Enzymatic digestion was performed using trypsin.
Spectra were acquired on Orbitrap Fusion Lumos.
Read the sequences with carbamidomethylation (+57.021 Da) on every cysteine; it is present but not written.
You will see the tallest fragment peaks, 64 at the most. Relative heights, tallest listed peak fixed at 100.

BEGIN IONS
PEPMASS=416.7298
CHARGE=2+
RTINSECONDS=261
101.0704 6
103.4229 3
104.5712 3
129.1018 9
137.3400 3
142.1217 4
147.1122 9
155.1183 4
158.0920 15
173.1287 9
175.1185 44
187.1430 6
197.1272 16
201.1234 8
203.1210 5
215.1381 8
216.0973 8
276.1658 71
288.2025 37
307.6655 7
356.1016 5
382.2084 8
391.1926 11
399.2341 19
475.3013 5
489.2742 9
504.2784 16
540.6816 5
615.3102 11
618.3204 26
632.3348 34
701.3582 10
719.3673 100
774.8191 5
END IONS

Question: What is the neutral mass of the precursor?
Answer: Taking the proton mass 1.00728 off the m/z and then multiplying by 2 gives 831.445 Da.

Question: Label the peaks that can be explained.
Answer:
- y1, 175.1185
- y2, 276.1658
- y3, 391.1926
- y4, 504.2784
- y5, 632.3348
- y6, 719.3673
- b2, 201.1234
- y1-NH3, 158.0920
- y5-NH3, 615.3102
- y5-H2O++, 307.6655
- y6-H2O, 701.3582
- a2, 173.1287
- internal SQ, 216.0973
- immonium Q, 101.0704

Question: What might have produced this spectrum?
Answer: ISQLDTR 99%

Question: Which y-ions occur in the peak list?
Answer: y1, y2, y3, y4, y5 and y6.

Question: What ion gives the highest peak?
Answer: That's y6 at m/z 719.3673, in other words the last 6 residues (SQLDTR), charge 1+.